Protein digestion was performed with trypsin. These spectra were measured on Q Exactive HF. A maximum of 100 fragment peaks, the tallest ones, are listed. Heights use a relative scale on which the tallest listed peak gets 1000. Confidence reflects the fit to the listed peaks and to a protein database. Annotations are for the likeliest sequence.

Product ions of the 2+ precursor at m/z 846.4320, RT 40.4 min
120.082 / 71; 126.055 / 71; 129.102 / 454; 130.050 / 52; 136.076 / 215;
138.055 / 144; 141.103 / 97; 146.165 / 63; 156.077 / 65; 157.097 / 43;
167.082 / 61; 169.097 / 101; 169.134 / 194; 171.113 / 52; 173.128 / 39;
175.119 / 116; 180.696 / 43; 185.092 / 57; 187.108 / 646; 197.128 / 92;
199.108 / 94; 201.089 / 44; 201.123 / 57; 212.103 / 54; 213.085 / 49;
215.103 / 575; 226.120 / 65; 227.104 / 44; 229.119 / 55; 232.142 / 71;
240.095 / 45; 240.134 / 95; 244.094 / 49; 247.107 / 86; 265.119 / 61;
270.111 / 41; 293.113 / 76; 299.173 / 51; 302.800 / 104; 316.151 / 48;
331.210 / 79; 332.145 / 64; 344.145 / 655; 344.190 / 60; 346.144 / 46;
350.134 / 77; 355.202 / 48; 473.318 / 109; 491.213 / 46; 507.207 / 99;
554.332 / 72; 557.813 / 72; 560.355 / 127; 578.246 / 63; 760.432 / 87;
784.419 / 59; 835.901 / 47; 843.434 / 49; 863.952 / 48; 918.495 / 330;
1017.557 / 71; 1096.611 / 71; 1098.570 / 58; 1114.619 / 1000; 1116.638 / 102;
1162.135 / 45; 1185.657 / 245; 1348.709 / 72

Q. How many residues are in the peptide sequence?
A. 16 amino acid residues.

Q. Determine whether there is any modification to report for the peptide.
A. No reportable modification.

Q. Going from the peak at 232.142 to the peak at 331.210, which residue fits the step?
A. Gap: 99.068 | Match: valine (V) | Residue mass: 99.068

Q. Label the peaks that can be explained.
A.
  175.119 y1
  232.142 y2
  331.210 y3
  560.355 y5
  760.432 y7
  918.495 y9
  1017.557 y10
  1114.619 y11
  557.813 y11(2+)
  1185.657 y12
  1348.709 y13
  215.103 b2
  344.145 b3
  507.207 b4
  578.246 b5
  1096.611 y11-H2O
  187.108 a2
  316.151 a3
  129.102 int VG-CO
  141.103 int AP-CO
  157.097 int VG
  169.097 int AP
  169.134 int PV-CO
  197.128 int PV
  201.089 int AE
  201.123 int VE-CO
  229.119 int VE
  265.119 int EY-CO
  293.113 int EY
  136.076 immonium Y

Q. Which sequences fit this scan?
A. DVEYAPVGTAETKVGR
Probability correct: 0.99

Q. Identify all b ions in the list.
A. b2, b3, b4 and b5.

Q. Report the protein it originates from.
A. Peptidyl-prolyl cis-trans isomerase (NFIA_080530, A1DFF2, Neosartorya fischeri), residues 7 to 22.